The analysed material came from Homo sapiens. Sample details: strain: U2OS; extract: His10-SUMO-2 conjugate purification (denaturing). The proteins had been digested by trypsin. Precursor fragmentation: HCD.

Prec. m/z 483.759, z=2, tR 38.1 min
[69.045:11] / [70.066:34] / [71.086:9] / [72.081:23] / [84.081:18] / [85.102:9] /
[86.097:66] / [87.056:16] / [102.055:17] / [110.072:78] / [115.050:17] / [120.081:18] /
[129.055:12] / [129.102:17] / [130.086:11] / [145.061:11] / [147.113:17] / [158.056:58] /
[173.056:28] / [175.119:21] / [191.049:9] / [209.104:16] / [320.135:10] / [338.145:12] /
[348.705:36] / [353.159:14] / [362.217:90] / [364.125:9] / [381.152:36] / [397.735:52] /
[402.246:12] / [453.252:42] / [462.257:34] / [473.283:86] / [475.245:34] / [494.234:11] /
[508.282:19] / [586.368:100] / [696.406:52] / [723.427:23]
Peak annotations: 86.097 L/I immonium, 87.056 N immonium, 102.055 E immonium, 110.072 H immonium, 145.061 a_1, 173.056 b_1, 175.119 y_1, 209.104 int(AH), 353.159 a_3, 362.217 y_6++, 381.152 b_3, 397.735 y_7++, 402.246 y_3, 473.283 y_4, 475.245 p-NH3++, 494.234 b_4, 586.368 y_5, 723.427 y_6
Proposed peptide: (carb)-EAHLANLR
Estimated probability: 99%
Mods: carbamylation on the N-terminus
Monoisotopic mass: 965.5043 Da
Explained intensity: 60%
Order taken from the database: N6-L7